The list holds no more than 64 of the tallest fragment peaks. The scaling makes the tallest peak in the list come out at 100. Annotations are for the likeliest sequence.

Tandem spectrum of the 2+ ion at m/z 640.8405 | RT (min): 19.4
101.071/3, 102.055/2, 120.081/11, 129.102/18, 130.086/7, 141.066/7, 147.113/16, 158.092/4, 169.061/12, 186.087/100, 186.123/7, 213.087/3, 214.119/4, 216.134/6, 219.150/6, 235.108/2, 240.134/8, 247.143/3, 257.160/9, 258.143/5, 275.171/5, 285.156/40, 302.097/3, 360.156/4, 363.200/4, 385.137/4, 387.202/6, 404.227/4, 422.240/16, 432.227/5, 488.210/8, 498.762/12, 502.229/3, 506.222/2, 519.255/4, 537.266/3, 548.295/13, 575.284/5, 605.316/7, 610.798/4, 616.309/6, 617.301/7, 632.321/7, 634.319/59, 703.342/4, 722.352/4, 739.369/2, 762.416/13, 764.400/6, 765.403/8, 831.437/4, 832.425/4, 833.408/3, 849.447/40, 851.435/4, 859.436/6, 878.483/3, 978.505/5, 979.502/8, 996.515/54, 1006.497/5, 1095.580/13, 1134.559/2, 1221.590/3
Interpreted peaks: y1+ at 147.11, y2+ at 275.17, y3+ at 422.24, y4+ at 537.27, y5+ at 634.32, y6+ at 762.42, y7+ at 849.45, y8+ at 996.52, y8++ at 498.76, y9+ at 1095.58, y9++ at 548.30, y10++ at 605.32, b2+ at 186.09, b3+ at 285.16, b4+ at 432.23, b5+ at 519.26, b8+ at 859.44, b9+ at 1006.50, b10+ at 1134.56, y1-H2O+ at 129.10, y1-NH3+ at 130.09, y2-NH3+ at 258.14, y3-H2O+ at 404.23, y5-H2O+ at 616.31, y7-H2O+ at 831.44, y7-NH3+ at 832.43, y8-H2O+ at 978.51, b2-NH3+ at 169.06, b5-NH3+ at 502.23, a2+ at 158.09, a3+ at 257.16, p-NH3++ at 632.32, int(NV-CO) at 186.12, int(PD) at 213.09, int(NV) at 214.12, int(SK) at 216.13, int(VF-CO) at 219.15, int(FS) at 235.11, int(VF) at 247.14, int(PDF) at 360.16, int(FSK) at 363.20, imm. Q at 101.07, imm. F at 120.08
Best hit: ANVFSKPDFQK (0.90)
Theoretical neutral mass: 1279.6561 Da; Mass error: +8.1 ppm; Matched intensity: 85%; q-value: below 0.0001; Organism: Akkermansia muciniphila; Precursor neutral mass: 1279.666 Da; Order not shown by the fragments: none

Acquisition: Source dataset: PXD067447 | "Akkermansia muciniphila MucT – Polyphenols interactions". Sample species: Akkermansia muciniphila ATCC BAA-835. Experimental condition: strain: MucT (ATCC BAA-835); material: cells; medium: basal medium; treatment: vehicle control; time: 12 h. The digest was prepared with trypsin. The instrument was Orbitrap Exploris 480, and the fragmentation method was HCD.